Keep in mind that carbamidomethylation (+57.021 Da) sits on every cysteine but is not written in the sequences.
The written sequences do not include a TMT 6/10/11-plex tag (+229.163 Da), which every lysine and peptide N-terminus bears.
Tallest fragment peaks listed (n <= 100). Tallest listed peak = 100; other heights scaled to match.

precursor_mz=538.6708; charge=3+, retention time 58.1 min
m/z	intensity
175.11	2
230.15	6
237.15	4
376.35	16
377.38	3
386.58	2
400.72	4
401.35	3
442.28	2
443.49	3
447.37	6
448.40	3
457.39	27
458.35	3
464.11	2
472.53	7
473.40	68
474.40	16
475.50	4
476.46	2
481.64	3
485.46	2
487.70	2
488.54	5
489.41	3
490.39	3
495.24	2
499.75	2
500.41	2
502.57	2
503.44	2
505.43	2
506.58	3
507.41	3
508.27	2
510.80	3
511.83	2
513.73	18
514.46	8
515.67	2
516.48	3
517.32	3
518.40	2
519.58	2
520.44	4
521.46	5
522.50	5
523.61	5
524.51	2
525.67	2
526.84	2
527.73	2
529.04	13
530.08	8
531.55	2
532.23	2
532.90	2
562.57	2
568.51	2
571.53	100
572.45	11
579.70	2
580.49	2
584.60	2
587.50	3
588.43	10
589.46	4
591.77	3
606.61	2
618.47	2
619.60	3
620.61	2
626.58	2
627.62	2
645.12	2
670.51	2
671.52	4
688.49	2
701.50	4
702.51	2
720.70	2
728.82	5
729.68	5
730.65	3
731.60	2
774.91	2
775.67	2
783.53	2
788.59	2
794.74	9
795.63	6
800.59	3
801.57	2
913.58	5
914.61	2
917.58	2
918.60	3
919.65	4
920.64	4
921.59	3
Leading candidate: GLLRIMMPPK [75%]
Neutral mass: 1612.991 Da
Peaks accounted for:
  376.35 y1
  473.40 y2
  701.50 y4
  913.58 b6
  457.39 b6++
  571.53 b8++
  513.73 b7-H2O++ or b3
  377.38 y1 isotope
  474.40 y2 isotope
  702.51 y4 isotope
  914.61 b6 isotope

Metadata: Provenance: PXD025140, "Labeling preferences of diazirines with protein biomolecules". Biological source: Homo sapiens. Probe-treated SK-N-SH cells UV-irradiated, lysed, biotin-tagged, streptavidin-enriched, on-bead trypsin digestion, TMT labelling, fractionation; nanoLC C18 (PepMap, 120 min gradient), Orbitrap Fusion HCD data-dependent MS/MS. Conditions of this sample: strain: SK-N-SH; material: cells; extract: streptavidin enrichment of probe-labelled proteins, tryptic peptides; fraction: fraction 3. Protein digestion was performed with trypsin. Acquired on Orbitrap Fusion with CID. MS2 resolution: low (0.5 m/z tolerance).